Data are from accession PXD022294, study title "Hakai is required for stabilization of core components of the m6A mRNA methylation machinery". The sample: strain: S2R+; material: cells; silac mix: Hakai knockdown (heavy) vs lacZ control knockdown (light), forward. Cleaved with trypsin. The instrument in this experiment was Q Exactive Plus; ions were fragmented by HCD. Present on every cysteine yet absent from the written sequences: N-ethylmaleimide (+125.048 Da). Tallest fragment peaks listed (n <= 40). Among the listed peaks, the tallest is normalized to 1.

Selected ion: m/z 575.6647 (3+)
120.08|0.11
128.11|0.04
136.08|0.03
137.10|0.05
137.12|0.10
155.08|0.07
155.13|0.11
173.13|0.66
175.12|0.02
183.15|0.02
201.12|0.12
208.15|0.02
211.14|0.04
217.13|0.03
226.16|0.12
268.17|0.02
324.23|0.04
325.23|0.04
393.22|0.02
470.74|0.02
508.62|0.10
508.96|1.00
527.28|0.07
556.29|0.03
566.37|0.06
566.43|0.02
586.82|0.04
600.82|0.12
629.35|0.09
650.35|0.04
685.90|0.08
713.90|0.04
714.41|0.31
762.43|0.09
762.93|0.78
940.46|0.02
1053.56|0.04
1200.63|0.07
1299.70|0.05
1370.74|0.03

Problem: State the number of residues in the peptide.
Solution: 15 amino acid residues.

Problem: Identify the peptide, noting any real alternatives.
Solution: {"SIPGLTER[+10.0083]FELFVAK[+8.0142]": "99%"}

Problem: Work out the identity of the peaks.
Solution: y13+++ = 508.96, y13++ = 762.93, a2 = 173.13, y12++ = 714.41, b2 = 201.12, y2 = 226.16, imm. F = 120.08, y1 = 155.13, y1-H2O = 137.12, y10++ = 629.35, y11++ = 685.90, internal PG = 155.08, y3 = 325.23, internal IP = 211.14, internal IP-CO = 183.15, y2-H2O = 208.15, internal IPG = 268.17